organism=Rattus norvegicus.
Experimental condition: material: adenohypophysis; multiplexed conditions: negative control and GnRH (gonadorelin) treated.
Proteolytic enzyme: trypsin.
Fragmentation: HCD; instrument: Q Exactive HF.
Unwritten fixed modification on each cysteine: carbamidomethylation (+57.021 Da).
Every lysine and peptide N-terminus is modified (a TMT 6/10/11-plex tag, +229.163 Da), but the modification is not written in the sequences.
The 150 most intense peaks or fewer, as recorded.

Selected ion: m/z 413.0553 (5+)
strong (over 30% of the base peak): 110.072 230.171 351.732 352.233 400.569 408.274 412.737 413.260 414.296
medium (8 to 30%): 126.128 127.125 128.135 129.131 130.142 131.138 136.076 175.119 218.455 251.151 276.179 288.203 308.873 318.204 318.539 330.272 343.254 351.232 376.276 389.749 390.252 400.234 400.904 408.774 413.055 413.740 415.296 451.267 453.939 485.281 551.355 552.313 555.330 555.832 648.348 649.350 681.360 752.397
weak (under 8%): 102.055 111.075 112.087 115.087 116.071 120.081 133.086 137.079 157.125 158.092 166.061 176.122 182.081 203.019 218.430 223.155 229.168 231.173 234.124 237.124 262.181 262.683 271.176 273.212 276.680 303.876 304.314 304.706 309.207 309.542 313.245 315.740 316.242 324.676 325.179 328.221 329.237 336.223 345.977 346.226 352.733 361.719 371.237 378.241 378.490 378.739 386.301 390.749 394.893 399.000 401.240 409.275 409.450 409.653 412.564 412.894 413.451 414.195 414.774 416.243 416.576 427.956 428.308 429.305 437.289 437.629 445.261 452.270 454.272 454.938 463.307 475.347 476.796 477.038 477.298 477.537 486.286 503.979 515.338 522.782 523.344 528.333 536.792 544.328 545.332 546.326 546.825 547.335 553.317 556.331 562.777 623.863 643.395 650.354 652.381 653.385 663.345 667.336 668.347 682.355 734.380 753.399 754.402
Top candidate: KDLHKAETYLR (prob. 99%)
Mass error: +2.4 ppm
Explained intensity: 52%
Cleavages seen: 9 of 10
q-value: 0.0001
Protein's organism: Rattus norvegicus
Measured neutral mass: 2060.240 Da
Assigned peaks:
- immonium E, 102.06
- immonium H, 110.07
- immonium H 13C, 111.08
- immonium R-NH3, 112.09
- reporter ion, 126.13
- reporter ion, 127.13
- reporter ion, 128.14
- reporter ion, 129.13
- reporter ion, 130.14
- reporter ion, 131.14
- immonium Y, 136.08
- immonium Y 13C, 137.08
- y1-NH3, 158.09
- y1, 175.12
- y1 13C, 176.12
- internal LH-CO, 223.16
- tag ion, 230.17
- tag ion 13C, 231.17
- internal LH, 251.15
- y2-NH3, 271.18
- y2, 288.20
- b4+++, 318.20
- b4+++ 13C, 318.54
- b2++, 351.73
- b2++ 13C, 352.23
- b2++ 13C2, 352.73
- b3++, 408.27
- b3++ 13C, 408.77
- b3++ 13C2, 409.28
- p-H2O^5, 409.45
- p-NH3^5, 409.65
- p^5, 413.06
- y8+++, 416.24
- y8+++ 13C, 416.58
- internal KA, 429.31
- b5+++, 437.29
- y3, 451.27
- y3 13C, 452.27
- y9+++, 453.94
- y9+++ 13C, 454.27
- b4++, 476.80
- b4++ 13C, 477.30
- b7+++, 503.98
- y7-H2O++, 546.33
- y7-H2O++ 13C, 546.83
- y4, 552.31
- y4 13C, 553.32
- y7++, 555.33
- y7++ 13C, 555.83
- y7++ 13C2, 556.33
- y8++, 623.86
- y5-H2O, 663.35
- y5, 681.36
- y6-H2O, 734.38
- y6, 752.40
- y6 13C, 753.40
- y6 13C2, 754.40